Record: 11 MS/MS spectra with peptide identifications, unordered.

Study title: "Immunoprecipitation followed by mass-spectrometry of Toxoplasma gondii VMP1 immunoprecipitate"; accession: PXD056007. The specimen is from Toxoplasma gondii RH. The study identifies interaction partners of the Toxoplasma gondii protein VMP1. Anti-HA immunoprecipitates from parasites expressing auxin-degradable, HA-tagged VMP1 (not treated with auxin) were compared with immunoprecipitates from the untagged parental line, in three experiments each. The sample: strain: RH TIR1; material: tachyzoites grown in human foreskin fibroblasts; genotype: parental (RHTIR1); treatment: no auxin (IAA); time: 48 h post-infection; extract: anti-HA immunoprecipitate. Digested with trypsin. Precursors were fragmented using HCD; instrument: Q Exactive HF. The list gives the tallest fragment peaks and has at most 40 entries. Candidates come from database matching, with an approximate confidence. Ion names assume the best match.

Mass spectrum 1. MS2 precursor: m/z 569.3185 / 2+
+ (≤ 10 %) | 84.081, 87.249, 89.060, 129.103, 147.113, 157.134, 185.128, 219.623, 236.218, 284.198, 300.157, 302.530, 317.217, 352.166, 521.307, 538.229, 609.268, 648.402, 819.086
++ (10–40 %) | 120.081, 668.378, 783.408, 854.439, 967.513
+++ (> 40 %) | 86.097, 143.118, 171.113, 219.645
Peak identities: y1 = 147.113, y3 = 317.217, y5 = 521.307, y6 = 668.378, y7 = 783.408, y8 = 854.439, y9 = 967.513, b2 = 171.113, b3 = 284.198, y1-H2O = 129.103, a2 = 143.118, int. IA-CO = 157.134, int. IA = 185.128, int. IAD = 300.157, int. FGF = 352.166, imm(K-NH3) = 84.081, imm(L/I) = 86.097, imm(F) = 120.081
Proposed peptide: AVIADFGFAVK - 0.99
Modified residues: none | Order not fixed by the main ion series: A1-V2, G7-F8, A9-V10

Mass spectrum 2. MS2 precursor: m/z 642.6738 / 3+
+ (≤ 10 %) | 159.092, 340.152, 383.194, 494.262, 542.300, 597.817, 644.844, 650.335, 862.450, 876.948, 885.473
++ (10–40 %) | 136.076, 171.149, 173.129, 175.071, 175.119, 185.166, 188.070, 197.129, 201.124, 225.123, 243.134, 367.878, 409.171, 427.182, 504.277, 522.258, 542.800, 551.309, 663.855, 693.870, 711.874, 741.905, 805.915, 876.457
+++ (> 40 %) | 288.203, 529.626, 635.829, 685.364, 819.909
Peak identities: y1 = 175.119, y2 = 288.203, y4 = 504.277, y9++ = 551.309, y12++ = 693.870, y14+++ = 529.626, b2 = 225.123, b3 = 340.152, b4 = 427.182, b11++ = 597.817, b13++ = 711.874, b15++ = 819.909, b16++ = 876.457, y9-H2O++ = 542.300, y9-NH3++ = 542.800, y11-NH3++ = 635.829, y12-NH3++ = 685.364, y13-NH3++ = 741.905, b4-H2O = 409.171, b5-H2O = 522.258, a2 = 197.129, int. SI-CO = 173.129, int. SI = 201.124, int. EL = 243.134
Proposed peptide: [Gln->pyro-Glu]-QLDSIVGERGRLDSELR - 0.99
Modified residues: cyclisation to pyroglutamate on the N-terminus | Order not fixed by the main ion series: Q1-L2, V6-E8, R9-R11, L12-D13, S14-E15

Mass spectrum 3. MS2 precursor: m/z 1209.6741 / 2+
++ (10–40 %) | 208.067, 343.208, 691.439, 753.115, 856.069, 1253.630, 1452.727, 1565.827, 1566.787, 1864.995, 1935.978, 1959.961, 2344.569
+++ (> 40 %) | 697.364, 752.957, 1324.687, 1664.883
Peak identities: y3 = 343.208, y6 = 697.364, y11 = 1253.630, y12 = 1324.687, y13 = 1452.727, y14 = 1565.827, y15 = 1664.883, y17 = 1864.995
Proposed peptide: ILGAGAASIVIQAVQETVPQEPAR - 0.90
Modified residues: none | Order not fixed by the main ion series: I1-A7, S8-I9, V14-V18, P19-E21, P22-R24

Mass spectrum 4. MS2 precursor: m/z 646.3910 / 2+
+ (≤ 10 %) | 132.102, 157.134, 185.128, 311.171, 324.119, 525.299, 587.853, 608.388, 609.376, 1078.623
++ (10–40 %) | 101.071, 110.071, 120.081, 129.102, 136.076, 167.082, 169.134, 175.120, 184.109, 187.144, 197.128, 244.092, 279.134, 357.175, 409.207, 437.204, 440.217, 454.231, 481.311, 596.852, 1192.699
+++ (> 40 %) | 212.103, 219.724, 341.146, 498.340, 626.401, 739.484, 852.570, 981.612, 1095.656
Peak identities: y1 = 175.120, y4 = 498.340, y5 = 626.401, y6 = 739.484, y7 = 852.570, y8 = 981.612, y9 = 1095.656, y10 = 1192.699, y10++ = 596.852, b2 = 197.128, b3 = 311.171, b4 = 440.217, y4-NH3 = 481.311, y5-NH3 = 609.376, y9-NH3 = 1078.623, y10-H2O++ = 587.853, a2 = 169.134, int. PN-CO = 184.109, int. PN = 212.103, int. NE = 244.092, int. PNE = 341.146, int. NEL = 357.175, int. PNEL = 454.231, imm(Q) = 101.071
Proposed peptide: VPNELLQPLLR - 0.99
Modified residues: none | Order not fixed by the main ion series: P8-L10

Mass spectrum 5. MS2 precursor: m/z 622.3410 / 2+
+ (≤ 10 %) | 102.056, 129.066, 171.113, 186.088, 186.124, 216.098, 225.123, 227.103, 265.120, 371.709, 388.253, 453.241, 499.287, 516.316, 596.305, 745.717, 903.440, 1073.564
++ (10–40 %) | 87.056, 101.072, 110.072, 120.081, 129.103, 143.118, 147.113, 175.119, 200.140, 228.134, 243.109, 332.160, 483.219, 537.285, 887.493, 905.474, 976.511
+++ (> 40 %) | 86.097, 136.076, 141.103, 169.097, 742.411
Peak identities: y1 = 147.113, y3 = 388.253, y4 = 516.316, y6 = 742.411, y6++ = 371.709, y7 = 905.474, y7++ = 453.241, y8 = 976.511, y9 = 1073.564, y9++ = 537.285, b2 = 171.113, y1-H2O = 129.103, y4-NH3 = 499.287, a2 = 143.118, int. PA-CO = 141.103, int. PA = 169.097, int. PE = 227.103, int. PAY = 332.160, int. PEQQ = 483.219, int. PEQQL = 596.305, imm(L/I) = 86.097, imm(Q) = 101.072, imm(E) = 102.056, imm(Y) = 136.076
Proposed peptide: GIPAYPEQQLK - 0.99
Modified residues: none | Order not fixed by the main ion series: G1-I2, P6-E7, Q9-L10

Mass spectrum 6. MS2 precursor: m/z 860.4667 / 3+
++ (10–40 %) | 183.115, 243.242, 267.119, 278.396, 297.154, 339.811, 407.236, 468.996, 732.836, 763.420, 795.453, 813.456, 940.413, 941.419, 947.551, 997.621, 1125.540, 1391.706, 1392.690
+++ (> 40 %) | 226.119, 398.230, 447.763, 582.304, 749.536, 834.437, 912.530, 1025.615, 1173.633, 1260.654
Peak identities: y6 = 763.420, y7 = 834.437, y8 = 947.551, y10 = 1173.633, y11 = 1260.654, y12 = 1391.706, b7 = 813.456, b7++ = 407.236, b8 = 912.530, b9 = 1025.615, b7-H2O = 795.453, b7-H2O++ = 398.230, b8-H2O++ = 447.763, a9 = 997.621
Proposed peptide: RYPPVVTVLYMSPEIATC[Carbamidomethyl]LITR - 0.90
Modified residues: carbamidomethylation on C18 | Order not fixed by the main ion series: R1-T7, P13-E14, T17-R22

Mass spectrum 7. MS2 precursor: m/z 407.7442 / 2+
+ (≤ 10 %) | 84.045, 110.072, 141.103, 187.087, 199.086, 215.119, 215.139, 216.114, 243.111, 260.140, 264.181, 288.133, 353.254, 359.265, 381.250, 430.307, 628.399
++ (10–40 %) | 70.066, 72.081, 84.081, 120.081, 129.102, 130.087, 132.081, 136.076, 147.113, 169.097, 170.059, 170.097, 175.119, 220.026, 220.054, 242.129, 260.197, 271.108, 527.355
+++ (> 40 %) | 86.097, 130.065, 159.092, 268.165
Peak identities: y1 = 147.113, y2 = 260.197, y3 = 359.265, y4 = 430.307, y5 = 527.355, y5++ = 264.181, y6 = 628.399, b2 = 288.133, y1-H2O = 129.102, y1-NH3 = 130.087, a2 = 260.140, int. PA-CO = 141.103, int. PA = 169.097, int. PAV = 268.165, int. PAVL = 381.250, imm(P) = 70.066, imm(V) = 72.081, imm(K-NH3) = 84.081, imm(L/I) = 86.097, imm(W) = 159.092
Proposed peptide: WTPAVLK - 0.99
Modified residues: none | Order not fixed by the main ion series: none

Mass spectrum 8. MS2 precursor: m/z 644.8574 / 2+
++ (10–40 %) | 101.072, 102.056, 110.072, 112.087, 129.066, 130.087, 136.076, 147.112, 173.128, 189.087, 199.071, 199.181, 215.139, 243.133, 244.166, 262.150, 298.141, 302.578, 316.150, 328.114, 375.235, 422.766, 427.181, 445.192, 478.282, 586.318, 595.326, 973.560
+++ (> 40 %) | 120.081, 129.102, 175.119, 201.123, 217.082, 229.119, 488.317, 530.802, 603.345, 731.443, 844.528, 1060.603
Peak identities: y1 = 175.119, y2 = 262.150, y3 = 375.235, y4 = 488.317, y5 = 603.345, y6 = 731.443, y7 = 844.528, y7++ = 422.766, y8 = 973.560, y9 = 1060.603, y9++ = 530.802, y10++ = 595.326, b2 = 229.119, b3 = 316.150, b4 = 445.192, y5-NH3 = 586.318, y8-H2O++ = 478.282, b3-H2O = 298.141, b4-H2O = 427.181, a2 = 201.123, int. ES-CO = 189.087, int. ES-H2O = 199.071, int. EI-CO = 215.139, int. ES = 217.082, int. EI = 243.133, imm(E) = 102.056, imm(R-NH3) = 112.087
Proposed peptide: VESEIKDLISR - 0.99
Modified residues: none | Order not fixed by the main ion series: none

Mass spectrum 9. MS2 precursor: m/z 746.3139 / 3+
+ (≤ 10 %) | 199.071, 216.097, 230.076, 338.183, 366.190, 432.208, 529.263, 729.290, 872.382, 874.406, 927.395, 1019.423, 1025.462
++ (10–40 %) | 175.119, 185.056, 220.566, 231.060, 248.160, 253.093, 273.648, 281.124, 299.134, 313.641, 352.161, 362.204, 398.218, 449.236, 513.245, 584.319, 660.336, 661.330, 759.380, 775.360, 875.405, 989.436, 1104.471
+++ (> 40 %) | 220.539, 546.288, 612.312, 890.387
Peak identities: y2 = 248.160, y3 = 362.204, y4 = 449.236, y5 = 546.288, y5++ = 273.648, y6 = 660.336, y7 = 775.360, y8 = 890.387, y9 = 1019.423, b3 = 398.218, b4 = 513.245, b5 = 612.312, b6 = 759.380, b7 = 874.406, b8 = 989.436, b9 = 1104.471, y4-NH3 = 432.208, y5-NH3 = 529.263, y8-H2O = 872.382, a5 = 584.319, int. NT = 216.097, int. DN = 230.076, int. DD = 231.060, int. HD = 253.093, int. NPS-H2O = 281.124, int. NPS = 299.134, int. HDV = 352.161
Proposed peptide: FLHDVFDDDNEDDNPSNTK - 0.99
Modified residues: none | Order not fixed by the main ion series: F1-H3, T18-K19

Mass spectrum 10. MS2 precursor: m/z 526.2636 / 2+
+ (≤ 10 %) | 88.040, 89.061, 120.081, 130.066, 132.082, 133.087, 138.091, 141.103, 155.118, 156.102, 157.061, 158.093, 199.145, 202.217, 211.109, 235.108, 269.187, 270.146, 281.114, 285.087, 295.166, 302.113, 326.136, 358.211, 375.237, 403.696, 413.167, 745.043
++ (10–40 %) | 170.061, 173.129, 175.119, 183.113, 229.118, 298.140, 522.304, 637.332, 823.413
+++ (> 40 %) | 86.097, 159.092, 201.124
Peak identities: y1 = 175.119, y3 = 375.237, y4 = 522.304, y5 = 637.332, y6 = 823.413, b2 = 229.118, y1-NH3 = 158.093, y3-NH3 = 358.211, y6-NH3++ = 403.696, b2-H2O = 211.109, a1 = 88.040, a2 = 201.124, int. FS = 235.108, int. WD = 302.113, imm(L/I) = 86.097, imm(F) = 120.081, imm(W) = 159.092
Proposed peptide: DLWDFSLR - 0.99
Modified residues: none | Order not fixed by the main ion series: D1-L2, S6-L7

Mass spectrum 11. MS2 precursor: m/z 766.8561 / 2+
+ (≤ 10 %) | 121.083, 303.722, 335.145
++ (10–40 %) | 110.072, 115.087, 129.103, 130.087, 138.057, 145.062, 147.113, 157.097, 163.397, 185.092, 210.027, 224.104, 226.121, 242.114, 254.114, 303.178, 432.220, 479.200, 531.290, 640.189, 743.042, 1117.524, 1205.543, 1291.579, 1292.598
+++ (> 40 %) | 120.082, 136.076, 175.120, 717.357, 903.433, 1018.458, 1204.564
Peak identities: y1 = 175.120, y2 = 303.178, y3 = 432.220, y4 = 531.290, y6 = 717.357, y7 = 903.433, y8 = 1018.458, y9 = 1117.524, y10 = 1204.564, y11 = 1291.579, b2 = 145.062, b3 = 242.114, b3-H2O = 224.104, int. PS-CO = 157.097, int. PS = 185.092
Proposed peptide: SGPSSVDWGEVEQR - 0.99
Modified residues: none | Order not fixed by the main ion series: S1-G2, G9-E10